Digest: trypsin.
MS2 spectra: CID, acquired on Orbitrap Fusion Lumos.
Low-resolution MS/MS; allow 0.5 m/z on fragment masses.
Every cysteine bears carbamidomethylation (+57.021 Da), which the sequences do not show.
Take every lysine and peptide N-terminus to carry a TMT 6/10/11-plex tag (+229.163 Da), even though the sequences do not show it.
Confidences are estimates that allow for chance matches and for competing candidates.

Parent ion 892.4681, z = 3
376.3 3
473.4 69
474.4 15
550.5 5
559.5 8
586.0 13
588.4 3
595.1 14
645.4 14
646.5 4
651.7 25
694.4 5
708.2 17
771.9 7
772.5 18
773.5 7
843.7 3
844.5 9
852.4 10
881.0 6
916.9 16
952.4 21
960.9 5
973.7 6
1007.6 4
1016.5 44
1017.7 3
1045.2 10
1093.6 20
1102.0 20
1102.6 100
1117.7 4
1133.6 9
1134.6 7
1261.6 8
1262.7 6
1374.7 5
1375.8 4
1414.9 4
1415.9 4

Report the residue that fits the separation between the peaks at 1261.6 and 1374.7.
A difference of 113.1 is observed; it matches leucine or isoleucine (L/I), residue mass 113.1.

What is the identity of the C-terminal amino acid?
That is lysine (K).

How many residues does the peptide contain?
It contains 20 residues.

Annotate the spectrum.
376.3 [y1], 473.4 [y2], 474.4 [y2 M+1], 559.5 [b8(2+)], 586.0 [b9-H2O(2+)], 588.4 [y3], 595.1 [b9(2+)], 645.4 [y4], 646.5 [y4 M+1], 651.7 [b10(2+)], 694.4 [b4], 708.2 [b11(2+)], 844.5 [y6], 852.4 [b13(2+)], 916.9 [b14(2+)], 952.4 [b15(2+)], 973.7 [y7], 1016.5 [b7 or b16(2+)], 1102.0 [b18(2+)], 1117.7 [b8], 1133.6 [y8], 1134.6 [y8 M+1], 1261.6 [y9], 1262.7 [y9 M+1], 1374.7 [y10], 1375.8 [y10 M+1], 1414.9 [b11], 1415.9 [b11 M+1]

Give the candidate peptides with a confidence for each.
TTVYQGHTALLQCEAQGDPK - 0.99

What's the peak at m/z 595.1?
At m/z 595.1 the ion is b9(2+), which denotes the first 9 residues (TTVYQGHTA), charge 2+.

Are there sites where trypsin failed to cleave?
No site was missed.